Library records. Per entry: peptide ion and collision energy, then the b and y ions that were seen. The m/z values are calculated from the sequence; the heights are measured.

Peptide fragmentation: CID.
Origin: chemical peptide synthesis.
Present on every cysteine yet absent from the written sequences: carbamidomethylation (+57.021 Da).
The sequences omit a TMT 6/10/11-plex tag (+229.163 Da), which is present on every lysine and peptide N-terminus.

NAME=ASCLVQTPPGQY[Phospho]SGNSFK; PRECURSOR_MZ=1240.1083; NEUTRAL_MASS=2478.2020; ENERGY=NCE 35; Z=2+
# Product m/z;int [%];Ion
376.2757;6;y(1)
388.2393;2;b(2)
523.3442;3;y(2)
548.2700;10;b(3)
610.3762;4;y(3)
648.7948;1;y(9)(2+)
661.3541;16;b(4)
697.3212;1;y(10)(2+)
724.4191;1;y(4)
745.8475;8;y(11)(2+)
760.4225;32;b(5)
781.4406;5;y(5)
796.3714;2;y(12)(2+)
860.4007;5;y(13)(2+)
868.4726;7;y(6)
888.4811;53;b(6)
909.9349;2;y(14)(2+)
989.5287;100;b(7)
1046.4922;2;y(16)(2+)
1086.5815;6;b(8)
1090.0083;2;y(17)(2+)
1111.5022;11;y(7)
1183.6343;11;b(9)
1296.5823;53;y(9)
1368.7144;5;b(11)
1393.6350;30;y(10)
1490.6879;72;y(11)
1591.7355;10;y(12)
1611.7440;4;b(12)
1698.7760;2;b(13)
1719.7941;1;y(13)
1818.8625;4;y(14)
1869.8403;2;b(15)

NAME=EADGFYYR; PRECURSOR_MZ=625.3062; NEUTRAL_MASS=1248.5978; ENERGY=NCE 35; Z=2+
# Product m/z;int [%];Ion
338.1823;2;y(2)
359.2128;9;b(1)
430.2499;5;b(2)
501.2456;2;y(3)
545.2769;97;b(3)
602.2983;7;b(4)
648.3140;1;y(4)
705.3355;100;y(5)
749.3668;21;b(5)
820.3624;5;y(6)
891.3995;12;y(7)
912.4301;27;b(6)
1075.4934;11;b(7)

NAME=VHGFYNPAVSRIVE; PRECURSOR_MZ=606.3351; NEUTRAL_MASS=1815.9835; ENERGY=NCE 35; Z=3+
# Product m/z;int [%];Ion
233.6524;1;b(2)(2+)
247.1288;4;y(2)
262.1631;2;b(3)(2+)
329.2386;1;b(1)
335.6974;9;b(4)(2+)
360.2129;1;y(3)
417.2290;14;b(5)(2+)
435.7558;47;y(8)(2+)
466.2975;6;b(2)
474.2505;100;b(6)(2+)
492.7773;7;y(9)(2+)
516.3140;5;y(4)
523.3190;35;b(3)
558.2954;67;b(8)(2+)
574.3090;7;y(10)(2+)
651.3456;3;b(10)(2+)
670.3874;15;b(4)
676.3539;2;y(12)(2+)
702.4145;34;y(6)
729.3962;9;b(11)(2+)
773.4516;11;y(7)
785.9382;40;b(12)(2+)
833.4507;12;b(5)
835.4724;36;b(13)(2+)
870.5043;45;y(8)
947.4937;23;b(6)
984.5472;6;y(9)
1147.6106;2;y(10)

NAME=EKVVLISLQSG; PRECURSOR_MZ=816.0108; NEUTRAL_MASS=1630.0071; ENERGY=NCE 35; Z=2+
# Product m/z;int [%];Ion
404.2140;4;y(4)
491.2460;7;y(5)
514.3494;35;b(5)(2+)
570.8915;100;b(6)(2+)
604.3301;4;y(6)
614.4075;17;b(7)(2+)
717.4141;6;y(7)
734.9788;1;b(9)(2+)
778.4948;83;b(10)(2+)
914.6075;37;b(4)
915.5510;21;y(9)
1027.6915;42;b(5)
1140.7756;58;b(6)
1227.8077;28;b(7)

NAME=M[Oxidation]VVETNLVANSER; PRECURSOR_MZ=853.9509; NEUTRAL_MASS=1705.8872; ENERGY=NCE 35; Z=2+
# Product m/z;int [%];Ion
304.1616;5;y(2)
338.1747;5;y(6)(2+)
377.2056;30;b(1)
391.1936;20;y(3)
394.7167;2;y(7)(2+)
451.7382;2;y(8)(2+)
476.2740;25;b(2)
502.2620;5;y(9)(2+)
505.2365;14;y(4)
575.3424;30;b(3)
576.2736;41;y(5)
616.3175;27;y(11)(2+)
665.8517;75;y(12)(2+)
675.3420;27;y(6)
704.3850;27;b(4)
788.4261;57;y(7)
805.4327;27;b(5)
902.4690;34;y(8)
919.4756;20;b(6)
1003.5167;100;y(9)
1032.5597;25;b(7)
1131.6282;45;b(8)
1132.5593;91;y(10)
1202.6653;59;b(9)
1231.6277;86;y(11)
1316.7081;11;b(10)
1330.6962;73;y(12)
1403.7402;5;b(11)
1532.7827;32;b(12)

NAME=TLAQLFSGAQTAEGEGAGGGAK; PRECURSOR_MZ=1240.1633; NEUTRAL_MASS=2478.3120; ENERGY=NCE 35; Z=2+
# Product m/z;int [%];Ion
376.2757;15;y(1)
444.3019;25;b(2)
447.3128;4;y(2)
504.3343;10;y(3)
515.3391;29;b(3)
561.3558;13;y(4)
618.3773;38;y(5)
643.3976;64;b(4)
681.3466;1;y(13)(2+)
689.4144;10;y(6)
716.8651;1;y(14)(2+)
745.3759;6;y(15)(2+)
746.4358;73;y(7)
756.4817;76;b(5)
788.8918;1;y(16)(2+)
862.4261;2;y(17)(2+)
875.4784;25;y(8)
903.5501;64;b(6)
918.9681;3;y(18)(2+)
932.4999;100;y(9)
982.9974;1;y(19)(2+)
990.5822;53;b(7)
1018.5159;1;y(20)(2+)
1047.6036;28;b(8)
1061.5425;36;y(10)
1075.0580;2;y(21)(2+)
1118.6407;47;b(9)
1132.5796;42;y(11)
1233.6273;2;y(12)
1246.6993;18;b(10)
1347.7469;29;b(11)
1361.6858;28;y(13)
1418.7841;25;b(12)
1432.7229;25;y(14)
1489.7444;58;y(15)
1547.8267;59;b(13)
1576.7765;83;y(16)
1604.8481;12;b(14)
1723.8448;63;y(17)
1733.8907;37;b(15)
1790.9122;8;b(16)
1836.9290;28;y(18)
1861.9493;19;b(17)
1918.9708;6;b(18)
1964.9875;9;y(19)
1975.9923;5;b(19)